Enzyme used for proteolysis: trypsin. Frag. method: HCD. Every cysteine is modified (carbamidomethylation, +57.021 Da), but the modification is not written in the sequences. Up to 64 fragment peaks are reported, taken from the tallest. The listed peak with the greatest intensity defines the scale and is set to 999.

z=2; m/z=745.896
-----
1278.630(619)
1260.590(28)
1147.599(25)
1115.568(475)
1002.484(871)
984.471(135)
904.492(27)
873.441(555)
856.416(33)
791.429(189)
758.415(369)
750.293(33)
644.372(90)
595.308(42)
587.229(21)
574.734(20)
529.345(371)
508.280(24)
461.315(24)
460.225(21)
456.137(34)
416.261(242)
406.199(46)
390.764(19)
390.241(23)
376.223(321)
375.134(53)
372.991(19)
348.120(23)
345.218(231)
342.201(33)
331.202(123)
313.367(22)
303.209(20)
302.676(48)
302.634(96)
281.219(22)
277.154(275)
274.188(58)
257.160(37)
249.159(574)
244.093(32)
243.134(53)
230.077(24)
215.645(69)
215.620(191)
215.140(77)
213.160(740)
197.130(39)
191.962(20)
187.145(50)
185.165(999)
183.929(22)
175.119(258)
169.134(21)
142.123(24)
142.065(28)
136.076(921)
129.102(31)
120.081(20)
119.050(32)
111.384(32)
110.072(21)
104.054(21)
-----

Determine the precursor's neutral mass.
With 1.00728 as the proton mass, (m/z − 1.00728) × 2 = 1489.777 Da.

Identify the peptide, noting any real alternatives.
1. VIYLEDNDIAAVR 0.99

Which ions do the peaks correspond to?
{"Imm-Y": 136.076, "y1": 175.119, "a2": 185.165, "b2": 213.160, "internal-DN": 230.077, "internal-LE": 243.134, "internal-IY-CO": 249.159, "y2-NH3": 257.160, "y2": 274.188, "internal-IY": 277.154, "b3": 376.223, "internal-IYL": 390.241, "internal-YLE": 406.199, "y4": 416.261, "y5": 529.345, "y6": 644.372, "y7": 758.415, "y8-NH3": 856.416, "y8": 873.441, "y9-H2O": 984.471, "y9": 1002.484, "y10": 1115.568, "y11": 1278.630}
Apparently also in the isolation window: LTMDQIPVSYPTK (2+, m/z 746.89): b2 215.140, y4 508.280, y5 595.308, y7 791.429, y10 1147.599